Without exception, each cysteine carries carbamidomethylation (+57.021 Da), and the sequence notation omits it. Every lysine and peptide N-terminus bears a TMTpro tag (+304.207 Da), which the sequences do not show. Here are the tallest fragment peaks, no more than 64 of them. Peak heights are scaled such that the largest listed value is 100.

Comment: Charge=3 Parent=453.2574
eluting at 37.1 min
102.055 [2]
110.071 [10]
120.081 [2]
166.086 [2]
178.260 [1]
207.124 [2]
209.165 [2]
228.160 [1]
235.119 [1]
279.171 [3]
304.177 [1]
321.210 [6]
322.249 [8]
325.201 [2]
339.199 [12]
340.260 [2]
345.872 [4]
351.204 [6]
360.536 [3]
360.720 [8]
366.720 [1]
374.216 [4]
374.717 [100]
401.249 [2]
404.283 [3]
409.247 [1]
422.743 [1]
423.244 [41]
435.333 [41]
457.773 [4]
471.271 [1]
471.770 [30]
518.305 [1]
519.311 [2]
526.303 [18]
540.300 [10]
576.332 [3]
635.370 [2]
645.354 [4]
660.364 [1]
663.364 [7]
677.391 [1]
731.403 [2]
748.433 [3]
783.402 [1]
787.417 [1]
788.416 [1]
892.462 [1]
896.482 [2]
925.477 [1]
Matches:
* RSEAPPHIF [99%]
Modified residues: only the fixed ones; Molecular formula: C56[13C]7H97N15[15N]2O16; Monoisotopic mass: 1356.7475 Da; Mass error: +2.1 ppm; Matched intensity: 60%; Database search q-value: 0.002; Precursor neutral mass: 1356.750 Da; Termini: one end was not made by the enzyme
Identified fragments: 102.055 = imm. E; 110.071 = imm. H; 120.081 = imm. F; 166.086 = y1; 207.124 = internal PH-CO; 235.119 = internal PH; 279.171 = y2; 339.199 = b3++; 374.717 = b4++; 423.244 = b5++; 471.770 = b6++; 540.300 = b7++; 660.364 = b3-NH3; 677.391 = b3; 731.403 = b4-NH3; 748.433 = b4

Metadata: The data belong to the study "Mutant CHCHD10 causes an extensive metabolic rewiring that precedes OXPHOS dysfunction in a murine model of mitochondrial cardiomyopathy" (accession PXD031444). The origin of the sample is Mus musculus. Sample conditions: material: heart. Peptides were produced with trypsin as the protease. Instrument: Orbitrap Fusion Lumos (fragmentation by HCD).